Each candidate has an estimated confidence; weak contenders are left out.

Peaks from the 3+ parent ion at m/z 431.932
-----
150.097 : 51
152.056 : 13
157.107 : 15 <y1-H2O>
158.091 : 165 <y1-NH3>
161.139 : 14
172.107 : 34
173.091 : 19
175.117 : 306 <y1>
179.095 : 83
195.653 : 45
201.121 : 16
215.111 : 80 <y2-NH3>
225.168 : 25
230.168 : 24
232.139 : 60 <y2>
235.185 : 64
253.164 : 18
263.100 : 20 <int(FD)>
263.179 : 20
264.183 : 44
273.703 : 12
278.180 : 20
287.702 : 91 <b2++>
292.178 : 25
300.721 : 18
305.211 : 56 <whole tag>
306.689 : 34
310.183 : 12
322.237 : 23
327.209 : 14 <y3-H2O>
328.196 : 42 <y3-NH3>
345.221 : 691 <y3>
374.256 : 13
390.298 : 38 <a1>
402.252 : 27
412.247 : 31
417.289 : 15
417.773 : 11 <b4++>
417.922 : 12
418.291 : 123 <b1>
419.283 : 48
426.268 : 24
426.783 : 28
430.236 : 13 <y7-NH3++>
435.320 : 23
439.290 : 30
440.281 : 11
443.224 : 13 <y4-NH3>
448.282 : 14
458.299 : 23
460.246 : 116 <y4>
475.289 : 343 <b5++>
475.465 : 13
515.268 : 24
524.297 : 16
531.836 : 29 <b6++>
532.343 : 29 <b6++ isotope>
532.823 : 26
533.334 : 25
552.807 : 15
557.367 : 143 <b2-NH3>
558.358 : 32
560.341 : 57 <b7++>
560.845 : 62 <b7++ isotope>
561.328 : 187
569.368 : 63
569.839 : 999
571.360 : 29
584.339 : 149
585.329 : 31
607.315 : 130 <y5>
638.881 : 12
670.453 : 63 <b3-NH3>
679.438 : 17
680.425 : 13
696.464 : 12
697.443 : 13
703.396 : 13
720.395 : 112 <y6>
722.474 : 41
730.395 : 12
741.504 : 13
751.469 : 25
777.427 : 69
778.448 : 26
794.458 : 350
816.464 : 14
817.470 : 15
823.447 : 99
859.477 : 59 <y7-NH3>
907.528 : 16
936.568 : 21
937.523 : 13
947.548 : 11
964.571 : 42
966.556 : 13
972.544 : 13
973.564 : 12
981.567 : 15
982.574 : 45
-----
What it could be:
#1 [TMTpro]-IRIFDLGR (high, 99%)
Mods: a TMTpro tag on the N-terminus; Calculated mass: 1292.7889 Da; Explained intensity: 45%; Bond coverage: 7 of 7; Neutral mass: 1292.774 Da

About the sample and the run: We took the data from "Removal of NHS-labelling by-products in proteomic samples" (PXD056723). Species in the dataset: Homo sapiens and Bos taurus. Experimental condition: strain: Expi293; material: cell line tryptic peptides; treatment: Tris quench. enzyme=trypsin. Data were collected with HCD fragmentation on Orbitrap Ascend.